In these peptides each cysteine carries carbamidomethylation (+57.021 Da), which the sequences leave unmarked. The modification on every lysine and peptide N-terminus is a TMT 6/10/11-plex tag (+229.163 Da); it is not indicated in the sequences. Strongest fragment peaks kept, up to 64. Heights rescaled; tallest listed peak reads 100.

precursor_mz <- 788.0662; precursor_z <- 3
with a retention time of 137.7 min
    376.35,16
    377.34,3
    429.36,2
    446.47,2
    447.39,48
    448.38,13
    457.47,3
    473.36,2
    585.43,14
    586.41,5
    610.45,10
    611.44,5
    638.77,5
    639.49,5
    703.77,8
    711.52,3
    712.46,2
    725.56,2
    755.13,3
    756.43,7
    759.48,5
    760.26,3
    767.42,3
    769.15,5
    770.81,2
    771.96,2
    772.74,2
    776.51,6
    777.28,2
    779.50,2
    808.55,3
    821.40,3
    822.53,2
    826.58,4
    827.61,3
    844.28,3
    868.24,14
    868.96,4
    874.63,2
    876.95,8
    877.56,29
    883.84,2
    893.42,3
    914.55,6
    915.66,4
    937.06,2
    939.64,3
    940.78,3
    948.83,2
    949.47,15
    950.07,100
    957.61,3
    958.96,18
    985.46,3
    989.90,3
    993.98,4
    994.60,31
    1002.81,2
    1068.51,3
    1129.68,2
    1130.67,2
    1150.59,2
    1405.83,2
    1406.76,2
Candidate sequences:
1) QVQPTMSQFEMDTYAK | 99%
Modified residues: only the fixed ones; Molecular formula: C98[13C]8H166N22[15N]2O32S2; Calculated monoisotopic mass: 2361.1750 Da; Precursor error: +0.7 ppm; Intensity explained: 40%; Backbone bonds with an ion: 10 of 15; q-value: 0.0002; Protein: Neurobeachin-like protein 2 (NBEAL2, Q6ZNJ1); Location: 1717-1732; Protein's organism: Homo sapiens; Observed mass: 2361.177 Da; Residues the ladder does not order: Q1-V2, P4-M6, S7-Q8, F9-E10
Ion assignments: 376.35 is y1 | 377.34 is y1 M+1 | 447.39 is y2 | 448.38 is y2 M+1 | 457.47 is b2 | 585.43 is b3 | 586.41 is b3 M+1 | 610.45 is y3 | 611.44 is y3 M+1 | 711.52 is y4 | 712.46 is y4 M+1 | 769.15 is b11^2 | 808.55 is y5-18 | 868.24 is b13-18^2 | 876.95 is b13^2 | 914.55 is b6 | 939.64 is y6-18 | 949.47 is b14-18^2 | 957.61 is y6 | 1068.51 is y7-18 | 1129.68 is b8 | 1130.67 is b8 M+1 | 1405.83 is b10 | 1406.76 is b10 M+1

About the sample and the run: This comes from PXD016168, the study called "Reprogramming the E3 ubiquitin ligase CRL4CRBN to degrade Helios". The origin of the sample is Homo sapiens. The proteins underwent trypsin digestion. Spectra were acquired by CID fragmentation; the instrument was Orbitrap Fusion Lumos. Fragment masses are of low resolution, good to about 0.5 m/z.